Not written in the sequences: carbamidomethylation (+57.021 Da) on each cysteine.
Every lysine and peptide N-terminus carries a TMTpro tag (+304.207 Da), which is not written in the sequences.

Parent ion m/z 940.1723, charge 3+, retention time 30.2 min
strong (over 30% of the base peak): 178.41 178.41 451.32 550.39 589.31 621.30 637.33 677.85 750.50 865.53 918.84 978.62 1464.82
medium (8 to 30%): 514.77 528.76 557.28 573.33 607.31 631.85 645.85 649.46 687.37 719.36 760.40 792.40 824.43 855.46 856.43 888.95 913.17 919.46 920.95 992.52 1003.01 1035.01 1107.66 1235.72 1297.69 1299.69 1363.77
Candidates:
1. GAGM[+15.9949]PGQHGQITQQELDTVVK 99%
Mods: oxidation on M4
Formula: C108[13C]14H202N30[15N]4O39S
Calculated mass: 2817.4940 Da
Precursor mass error: +0.4 ppm
Explained intensity: 68%
Source protein: Protein ERGIC-53 (LMAN1, P49257)
Measured neutral mass: 2817.495 Da
Peak annotations: 451.32 y1+, 528.76 b8++, 550.39 y2+, 557.28 b9++, 573.33 b4-CH4SO+, 621.30 b10++, 637.33 b4+, 649.46 y3+, 677.85 b11++, 719.36 b12-H2O++, 750.50 y4+, 792.40 b13++, 855.46 b7-CH4SO+, 856.43 b14++, 865.53 y5+, 918.84 p-CH4SO+++, 919.46 b7+, 920.95 b15++, 978.62 y6+, 992.52 b8-CH4SO+, 1035.01 b17++, 1107.66 y7+, 1235.72 y8+, 1363.77 y9+, 1464.82 y10+

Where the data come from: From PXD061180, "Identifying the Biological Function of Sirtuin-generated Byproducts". The sample was taken from Homo sapiens. The peptides result from digestion with trypsin. Fragment spectra were generated by HCD and measured on Orbitrap Fusion Lumos.